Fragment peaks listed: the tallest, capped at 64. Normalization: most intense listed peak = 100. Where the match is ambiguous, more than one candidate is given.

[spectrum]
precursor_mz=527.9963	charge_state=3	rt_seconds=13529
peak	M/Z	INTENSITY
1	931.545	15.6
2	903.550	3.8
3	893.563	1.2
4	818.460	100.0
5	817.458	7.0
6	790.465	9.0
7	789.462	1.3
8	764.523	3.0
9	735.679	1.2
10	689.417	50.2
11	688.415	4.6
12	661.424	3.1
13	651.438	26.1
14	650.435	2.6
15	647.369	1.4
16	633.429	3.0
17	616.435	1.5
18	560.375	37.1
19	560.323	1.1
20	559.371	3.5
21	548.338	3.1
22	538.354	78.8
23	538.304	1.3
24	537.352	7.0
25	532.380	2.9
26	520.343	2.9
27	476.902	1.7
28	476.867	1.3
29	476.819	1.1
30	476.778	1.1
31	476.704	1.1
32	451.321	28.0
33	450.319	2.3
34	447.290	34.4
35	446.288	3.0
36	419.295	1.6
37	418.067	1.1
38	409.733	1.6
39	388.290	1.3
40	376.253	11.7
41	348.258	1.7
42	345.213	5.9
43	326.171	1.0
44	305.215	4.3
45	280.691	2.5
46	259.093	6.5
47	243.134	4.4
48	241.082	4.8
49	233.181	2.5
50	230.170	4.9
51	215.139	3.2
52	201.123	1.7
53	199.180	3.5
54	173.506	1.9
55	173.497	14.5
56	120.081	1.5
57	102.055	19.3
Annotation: 102.055 E immonium | 201.123 LS internal | 215.139 LQ[Deamidated]-CO internal | 241.082 Q[Deamidated]E-H2O internal | 243.134 LQ[Deamidated] internal | 259.093 Q[Deamidated]E internal | 305.215 cleaved tag | 348.258 a1 | 376.253 b1 | 419.295 a2 | 447.290 b2 | 451.321 y1 | 520.343 y2-H2O | 532.380 a3 | 538.354 y2 | 560.375 b3 | 633.429 y3-H2O | 651.438 y3 | 661.424 a4 | 689.417 b4 | 764.523 y4 | 790.465 a5 | 818.460 b5 | 893.563 y5 | 903.550 a6 | 931.545 b6
Suggested sequence: [TMTpro]-AALQ[Deamidated]ELLSK[TMTpro] (confidence 99%)
PTMs: a TMTpro tag on the N-terminus, deamidation on Q4 and a TMTpro tag on K9 | Molecular formula: C59[13C]14H126N12[15N]4O21 | Theoretical neutral mass: 1580.9635 Da | Bonds covered: 8 of 8 | Species: Mus musculus | Precursor neutral mass: 1580.967 Da | Stretches of unproven order: none

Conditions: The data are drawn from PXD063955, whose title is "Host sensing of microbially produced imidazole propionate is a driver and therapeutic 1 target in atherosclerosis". Source species: Mus musculus. Digest: trypsin. Peptides were fragmented with HCD and the spectra were recorded on Orbitrap Fusion.